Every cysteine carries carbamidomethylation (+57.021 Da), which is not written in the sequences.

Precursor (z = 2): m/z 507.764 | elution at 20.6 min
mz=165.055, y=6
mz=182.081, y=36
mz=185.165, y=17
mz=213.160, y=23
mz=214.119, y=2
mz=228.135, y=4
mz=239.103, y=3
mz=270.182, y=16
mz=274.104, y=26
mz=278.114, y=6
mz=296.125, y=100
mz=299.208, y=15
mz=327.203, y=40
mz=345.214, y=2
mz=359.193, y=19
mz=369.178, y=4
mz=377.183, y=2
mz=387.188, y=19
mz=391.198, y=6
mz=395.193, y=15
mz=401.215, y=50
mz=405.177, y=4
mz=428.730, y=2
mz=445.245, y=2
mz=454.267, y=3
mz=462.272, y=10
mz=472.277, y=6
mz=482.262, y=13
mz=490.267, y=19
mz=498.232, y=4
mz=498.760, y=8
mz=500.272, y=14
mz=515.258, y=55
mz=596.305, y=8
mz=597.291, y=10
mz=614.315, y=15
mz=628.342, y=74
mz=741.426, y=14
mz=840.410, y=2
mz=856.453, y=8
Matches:
* TGDILNPER (very strong)
Mods: none
Elemental formula: C42H71N13O16
Calculated mass: 1013.5142 Da
Share of listed intensity explained: 52%
Bond coverage: 6 of 8
Protein's organism: Staphylococcus aureus
Explained peaks:
401.215 → y(3)
515.258 → y(4)
628.342 → y(5)
741.426 → y(6)
856.453 → y(7)
428.730 → y(7)^2
274.104 → b(3)
387.188 → b(4)
500.272 → b(5)
614.315 → b(6)
840.410 → b(8)
498.232 → y(4)-NH3
369.178 → b(4)-H2O
482.262 → b(5)-H2O
596.305 → b(6)-H2O
597.291 → b(6)-NH3
359.193 → a(4)
472.277 → a(5)
498.760 → precursor-H2O^2
228.135 → int(LN)

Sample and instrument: Taxon: Staphylococcus aureus. The digesting enzyme was trypsin. Acquisition details: instrument LTQ Orbitrap, fragmentation CID.